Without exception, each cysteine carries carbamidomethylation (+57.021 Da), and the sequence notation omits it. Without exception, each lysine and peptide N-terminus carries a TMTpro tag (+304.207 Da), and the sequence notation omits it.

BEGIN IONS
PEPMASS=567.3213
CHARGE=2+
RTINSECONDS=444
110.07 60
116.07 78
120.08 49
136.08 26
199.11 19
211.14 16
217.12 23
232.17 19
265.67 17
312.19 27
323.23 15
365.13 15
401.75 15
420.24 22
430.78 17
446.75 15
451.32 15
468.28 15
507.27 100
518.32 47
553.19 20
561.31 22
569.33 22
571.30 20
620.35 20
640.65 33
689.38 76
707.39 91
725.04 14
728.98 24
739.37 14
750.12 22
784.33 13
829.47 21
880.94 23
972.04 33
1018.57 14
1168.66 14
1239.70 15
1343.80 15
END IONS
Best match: SDISPLTP
Match probability: 0.99
Formula: C44[13C]7H85N9[15N]2O17 | Error: -1.8 ppm | Bond coverage: 5 of 7 | Protein match: Microtubule-associated protein 1B (MAP1B, P46821)
Fragment matches:
116.07  y1
199.11  y2-H2O
217.12  y2
312.19  y3-H2O
507.27  b2
620.35  b3
689.38  b4-H2O
707.39  b4
1018.57  b7

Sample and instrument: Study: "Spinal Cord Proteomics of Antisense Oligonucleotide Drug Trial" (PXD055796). Material from Homo sapiens was analysed. Experimental condition: run type: fraction series; material: spinal cord tissue; extract: high-pH reversed-phase peptide fraction; fraction: 62. Enzymatic digestion was performed using trypsin. Acquisition details: instrument Orbitrap Astral, fragmentation HCD.